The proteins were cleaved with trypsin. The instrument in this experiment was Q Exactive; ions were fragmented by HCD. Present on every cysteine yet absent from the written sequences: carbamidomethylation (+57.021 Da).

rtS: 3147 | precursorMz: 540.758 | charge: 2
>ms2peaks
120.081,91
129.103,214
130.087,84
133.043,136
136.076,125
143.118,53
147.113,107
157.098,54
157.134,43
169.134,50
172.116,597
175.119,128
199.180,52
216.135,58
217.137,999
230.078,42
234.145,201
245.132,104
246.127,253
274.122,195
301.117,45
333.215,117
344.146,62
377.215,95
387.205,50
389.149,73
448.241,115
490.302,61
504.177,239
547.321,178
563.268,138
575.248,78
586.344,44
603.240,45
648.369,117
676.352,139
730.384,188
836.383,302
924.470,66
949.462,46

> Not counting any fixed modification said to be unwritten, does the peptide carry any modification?
No modifications to list.

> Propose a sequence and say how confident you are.
MICLDDVSK (secure, 99%)

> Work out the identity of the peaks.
{"129.103": "y_1-H2O", "130.087": "y_1-NH3", "133.043": "immonium C(cam)", "147.113": "y_1", "216.135": "y_2-H2O", "217.137": "a_2", "234.145": "y_2", "245.132": "b_2", "246.127": "internal IC-CO", "274.122": "internal IC", "333.215": "y_3", "344.146": "internal LDD", "387.205": "internal ICL", "389.149": "internal CLD", "448.241": "y_4", "504.177": "internal CLDD", "563.268": "y_5", "676.352": "y_6", "836.383": "y_7", "949.462": "y_8"}

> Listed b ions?
b2.